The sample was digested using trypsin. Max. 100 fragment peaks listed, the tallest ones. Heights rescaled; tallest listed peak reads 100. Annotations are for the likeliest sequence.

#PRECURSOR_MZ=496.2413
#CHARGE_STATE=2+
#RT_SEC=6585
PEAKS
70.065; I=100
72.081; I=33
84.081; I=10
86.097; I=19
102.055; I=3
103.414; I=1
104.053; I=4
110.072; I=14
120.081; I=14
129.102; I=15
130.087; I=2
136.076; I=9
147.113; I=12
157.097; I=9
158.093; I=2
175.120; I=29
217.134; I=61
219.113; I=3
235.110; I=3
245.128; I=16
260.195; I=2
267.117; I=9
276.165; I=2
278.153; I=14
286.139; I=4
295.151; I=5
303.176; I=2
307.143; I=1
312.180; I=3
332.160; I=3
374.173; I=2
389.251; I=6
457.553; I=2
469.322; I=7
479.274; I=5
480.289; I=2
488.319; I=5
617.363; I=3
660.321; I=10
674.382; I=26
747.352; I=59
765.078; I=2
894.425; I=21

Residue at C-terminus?
Arginine, symbol R.

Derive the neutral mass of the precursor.
Applying (m/z − 1.00728) × 2 yields 990.468 Da.

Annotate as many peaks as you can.
175.120 y1 +R, 312.180 y2 +H, 660.321 y5 +YAN, 747.352 y6 +S, 374.173 y6^2, 894.425 y7 +F, 245.128 b2 +PF, 332.160 b3 +S, 158.093 y1-17, 295.151 y2-17, 217.134 a2, 235.110 FS internal, 70.065 imm(P), 110.072 imm(H), 120.081 imm(F), 136.076 imm(Y)

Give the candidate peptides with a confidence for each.
PFSYANHR (98%)

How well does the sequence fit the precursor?
The calculated m/z comes out at 496.2409, for an error of +0.9 ppm.